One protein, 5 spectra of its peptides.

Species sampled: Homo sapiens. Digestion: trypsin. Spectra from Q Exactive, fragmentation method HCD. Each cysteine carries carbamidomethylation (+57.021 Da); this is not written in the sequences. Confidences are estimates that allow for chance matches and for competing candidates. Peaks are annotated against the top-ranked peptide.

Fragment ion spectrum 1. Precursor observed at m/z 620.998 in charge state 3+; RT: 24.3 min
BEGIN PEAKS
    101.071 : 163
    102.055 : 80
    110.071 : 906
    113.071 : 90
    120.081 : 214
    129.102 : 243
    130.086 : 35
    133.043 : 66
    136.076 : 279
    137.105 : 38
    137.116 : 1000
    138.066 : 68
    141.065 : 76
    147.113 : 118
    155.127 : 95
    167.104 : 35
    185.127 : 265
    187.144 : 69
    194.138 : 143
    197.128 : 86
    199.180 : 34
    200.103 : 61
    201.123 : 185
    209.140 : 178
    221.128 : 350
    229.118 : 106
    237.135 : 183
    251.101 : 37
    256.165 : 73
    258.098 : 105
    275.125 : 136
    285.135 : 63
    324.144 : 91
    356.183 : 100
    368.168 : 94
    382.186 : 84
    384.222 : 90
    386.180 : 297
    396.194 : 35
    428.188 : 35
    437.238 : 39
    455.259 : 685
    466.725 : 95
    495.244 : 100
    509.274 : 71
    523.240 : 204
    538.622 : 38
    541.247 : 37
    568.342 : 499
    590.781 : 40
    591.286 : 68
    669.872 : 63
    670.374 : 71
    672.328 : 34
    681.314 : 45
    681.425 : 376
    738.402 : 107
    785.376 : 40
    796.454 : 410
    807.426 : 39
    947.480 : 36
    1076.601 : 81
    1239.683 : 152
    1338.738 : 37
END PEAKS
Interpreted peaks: [(185.127, "y1 +R[+10.0083]"), (256.165, "y2 +A"), (384.222, "y3 +Q"), (455.259, "y4 +A"), (568.342, "y5 +I"), (681.425, "y6 +L"), (796.454, "y7 +D"), (1076.601, "y10 +SGK[+8.0142]"), (1239.683, "y11 +Y"), (1338.738, "y12 +V"), (669.872, "y12²⁺"), (738.402, "y13²⁺ +H"), (386.180, "b3 +TFH"), (523.240, "b4 +H"), (785.376, "b6 +VY"), (590.781, "b10²⁺"), (368.168, "b3-H2O"), (221.128, "a2"), (495.244, "a4"), (194.138, "internal-GK[+8.0142]"), (200.103, "internal-AQ"), (201.123, "internal-DL-CO"), (209.140, "internal-HV-CO"), (229.118, "internal-DL"), (237.135, "internal-HV"), (251.101, "internal-YS"), (275.125, "internal-HH"), (285.135, "internal-FH"), (396.194, "internal-SGK[+8.0142]D"), (101.071, "imm(Q)"), (110.071, "imm(H)"), (120.081, "imm(F)"), (136.076, "imm(Y)"), (670.374, "y12²⁺+i")]
Proposed sequence: TFHHVYSGK[+8.0142]DLIAQAR[+10.0083]
Estimated confidence: very strong

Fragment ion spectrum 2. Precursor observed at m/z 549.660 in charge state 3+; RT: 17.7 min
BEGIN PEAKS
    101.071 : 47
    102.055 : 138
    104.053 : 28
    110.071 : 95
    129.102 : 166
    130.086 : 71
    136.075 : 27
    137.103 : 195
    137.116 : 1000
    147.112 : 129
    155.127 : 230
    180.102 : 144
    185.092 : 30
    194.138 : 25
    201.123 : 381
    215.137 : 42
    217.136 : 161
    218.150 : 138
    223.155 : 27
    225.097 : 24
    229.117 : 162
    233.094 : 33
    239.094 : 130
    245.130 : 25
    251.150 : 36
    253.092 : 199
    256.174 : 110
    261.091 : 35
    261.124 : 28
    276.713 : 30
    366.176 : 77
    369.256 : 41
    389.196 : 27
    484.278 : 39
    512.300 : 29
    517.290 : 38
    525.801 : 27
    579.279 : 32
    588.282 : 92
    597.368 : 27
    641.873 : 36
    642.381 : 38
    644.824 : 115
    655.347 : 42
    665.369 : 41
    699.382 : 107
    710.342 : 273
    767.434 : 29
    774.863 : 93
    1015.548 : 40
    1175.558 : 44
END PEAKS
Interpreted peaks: [(155.127, "y1 +K[+8.0142]"), (256.174, "y2 +T"), (369.256, "y3 +L"), (484.278, "y4 +D"), (597.368, "y5 +L"), (641.873, "y11²⁺"), (699.382, "y12²⁺ +D"), (767.434, "y13²⁺ +K[+8.0142]"), (525.801, "b9²⁺"), (137.116, "y1-H2O"), (1015.548, "y9-NH3"), (517.290, "b9-NH3²⁺"), (101.071, "imm(Q)"), (110.071, "imm(H)"), (642.381, "y11²⁺+i")]
Proposed sequence: IK[+8.0142]DHIQNGK[+8.0142]LDLTK[+8.0142]
Estimated confidence: very strong

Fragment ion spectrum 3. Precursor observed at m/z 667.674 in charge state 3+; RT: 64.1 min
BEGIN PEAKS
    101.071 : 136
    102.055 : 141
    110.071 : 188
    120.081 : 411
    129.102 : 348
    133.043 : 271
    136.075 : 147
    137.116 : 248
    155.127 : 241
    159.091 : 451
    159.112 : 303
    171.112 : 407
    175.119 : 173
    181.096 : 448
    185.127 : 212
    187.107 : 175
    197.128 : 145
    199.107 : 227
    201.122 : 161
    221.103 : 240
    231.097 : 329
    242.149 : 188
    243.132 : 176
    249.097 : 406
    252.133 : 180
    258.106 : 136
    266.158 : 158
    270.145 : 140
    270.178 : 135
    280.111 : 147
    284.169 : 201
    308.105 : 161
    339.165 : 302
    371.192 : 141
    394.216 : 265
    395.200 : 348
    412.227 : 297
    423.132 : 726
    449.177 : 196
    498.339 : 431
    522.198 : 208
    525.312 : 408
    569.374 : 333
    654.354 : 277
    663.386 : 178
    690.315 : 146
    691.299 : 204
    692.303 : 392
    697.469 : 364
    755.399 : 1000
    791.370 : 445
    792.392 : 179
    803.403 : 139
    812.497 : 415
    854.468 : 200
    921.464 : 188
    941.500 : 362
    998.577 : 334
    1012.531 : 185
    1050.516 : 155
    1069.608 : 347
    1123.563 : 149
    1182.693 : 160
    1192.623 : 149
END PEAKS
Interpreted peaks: [(155.127, "y1 +K[+8.0142]"), (284.169, "y2 +E"), (412.227, "y3 +Q"), (525.312, "y4 +I"), (654.354, "y5 +E"), (755.399, "y6 +T"), (854.468, "y7 +V"), (941.500, "y8 +S"), (1012.531, "y9 +A"), (171.112, "b2 +LG"), (270.178, "b3 +V"), (692.303, "b6 +CFD"), (791.370, "b7 +V"), (137.116, "y1-H2O"), (266.158, "y2-H2O"), (394.216, "y3-H2O"), (395.200, "y3-NH3"), (1192.623, "y11-H2O"), (252.133, "internal-PTA-H2O"), (270.145, "internal-PTA"), (371.192, "internal-EIQ"), (423.132, "internal-CFD"), (522.198, "internal-VCFD"), (101.071, "imm(Q)"), (102.055, "imm(E)"), (120.081, "imm(F)"), (133.043, "imm(C(cam))")]
Proposed sequence: LGVCFDVPTASVTEIQEK[+8.0142]
Estimated confidence: very strong

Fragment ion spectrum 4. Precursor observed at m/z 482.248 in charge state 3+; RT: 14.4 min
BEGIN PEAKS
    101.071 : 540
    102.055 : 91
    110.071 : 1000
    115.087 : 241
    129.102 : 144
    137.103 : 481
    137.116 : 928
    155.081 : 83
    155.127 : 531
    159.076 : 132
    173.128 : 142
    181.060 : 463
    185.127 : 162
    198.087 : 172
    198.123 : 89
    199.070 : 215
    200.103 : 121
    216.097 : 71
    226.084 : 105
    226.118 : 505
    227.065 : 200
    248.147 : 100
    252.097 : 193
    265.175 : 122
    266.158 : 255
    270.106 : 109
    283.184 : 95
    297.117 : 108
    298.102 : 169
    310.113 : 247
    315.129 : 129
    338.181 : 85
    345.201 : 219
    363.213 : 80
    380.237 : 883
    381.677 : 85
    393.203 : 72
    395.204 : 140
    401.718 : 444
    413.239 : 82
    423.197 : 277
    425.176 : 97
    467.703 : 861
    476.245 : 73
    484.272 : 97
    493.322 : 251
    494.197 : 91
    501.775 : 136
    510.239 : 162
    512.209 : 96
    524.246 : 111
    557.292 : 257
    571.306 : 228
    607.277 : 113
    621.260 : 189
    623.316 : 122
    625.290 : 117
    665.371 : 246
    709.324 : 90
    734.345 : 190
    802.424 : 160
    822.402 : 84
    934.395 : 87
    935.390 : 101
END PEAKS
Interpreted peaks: [(155.127, "y1 +K[+8.0142]"), (283.184, "y2 +Q"), (380.237, "y3 +P"), (493.322, "y4 +I"), (665.371, "y6 +GD"), (802.424, "y7 +H"), (401.718, "y7²⁺"), (501.775, "y9²⁺ +SL"), (315.129, "b3 +QDA"), (137.116, "y1-H2O"), (265.175, "y2-H2O"), (266.158, "y2-NH3"), (363.213, "y3-NH3"), (393.203, "y7-NH3²⁺"), (557.292, "y10-NH3²⁺"), (226.084, "b2-H2O"), (227.065, "b2-NH3"), (297.117, "b3-H2O"), (298.102, "b3-NH3"), (425.176, "b4-H2O"), (512.209, "b5-H2O"), (625.290, "b6-H2O"), (381.677, "b7-H2O²⁺"), (934.395, "b9-H2O"), (935.390, "b9-NH3"), (467.703, "b9-H2O²⁺"), (524.246, "b10-H2O²⁺"), (101.071, "a1"), (216.097, "a2"), (476.245, "prec-H2O³⁺"), (198.123, "internal-PQ-CO"), (200.103, "internal-AQ"), (226.118, "internal-PQ"), (310.113, "internal-HGD"), (338.181, "internal-SLH"), (395.204, "internal-SLHG"), (423.197, "internal-LHGD"), (110.071, "imm(H)")]
Proposed sequence: QDAQSLHGDIPQK[+8.0142]
Estimated confidence: very strong

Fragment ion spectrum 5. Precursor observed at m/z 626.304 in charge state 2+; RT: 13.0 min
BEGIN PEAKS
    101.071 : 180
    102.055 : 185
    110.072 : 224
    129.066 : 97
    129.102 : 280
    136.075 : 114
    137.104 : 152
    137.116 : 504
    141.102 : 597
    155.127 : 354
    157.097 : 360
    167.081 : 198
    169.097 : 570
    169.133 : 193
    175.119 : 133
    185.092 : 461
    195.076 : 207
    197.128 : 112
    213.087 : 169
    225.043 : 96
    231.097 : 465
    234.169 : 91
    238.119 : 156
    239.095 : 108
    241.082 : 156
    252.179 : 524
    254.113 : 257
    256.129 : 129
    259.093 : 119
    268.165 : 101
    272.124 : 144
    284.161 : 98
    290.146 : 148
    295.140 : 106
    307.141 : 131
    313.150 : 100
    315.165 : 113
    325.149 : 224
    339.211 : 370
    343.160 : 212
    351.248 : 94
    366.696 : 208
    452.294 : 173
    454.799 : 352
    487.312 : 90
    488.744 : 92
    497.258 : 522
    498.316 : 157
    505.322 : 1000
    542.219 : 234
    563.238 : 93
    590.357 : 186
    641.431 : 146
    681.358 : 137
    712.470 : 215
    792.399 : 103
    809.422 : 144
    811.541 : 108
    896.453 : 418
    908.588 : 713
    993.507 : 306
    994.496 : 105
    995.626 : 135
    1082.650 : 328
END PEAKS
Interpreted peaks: [(155.127, "y1 +K[+8.0142]"), (252.179, "y2 +P"), (339.211, "y3 +S"), (452.294, "y4 +I"), (284.161, "y5²⁺ +D"), (681.358, "y6 +N"), (809.422, "y7 +Q"), (896.453, "y8 +S"), (993.507, "y9 +P"), (497.258, "y9²⁺"), (259.093, "b2 +EE"), (137.116, "y1-H2O"), (234.169, "y2-H2O"), (792.399, "y7-NH3"), (488.744, "y9-NH3²⁺"), (241.082, "b2-H2O"), (102.055, "a1"), (231.097, "a2"), (295.140, "internal-PSQ-H2O"), (313.150, "internal-PSQ"), (343.160, "internal-NDI"), (542.219, "internal-PSQND"), (101.071, "imm(Q)")]
Proposed sequence: EEPSQNDISPK[+8.0142]
Estimated confidence: strong

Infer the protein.
Nucleolar RNA helicase 2 (DDX21, Q9NR30).

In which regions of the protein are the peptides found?
EEPSQNDISPK (81-91), TFHHVYSGKDLIAQAR (216-231), IKDHIQNGKLDLTK (319-332), QDAQSLHGDIPQK (462-474), LGVCFDVPTASVTEIQEK (679-696).

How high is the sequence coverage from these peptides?
9% coverage, from 72 of 783 residues.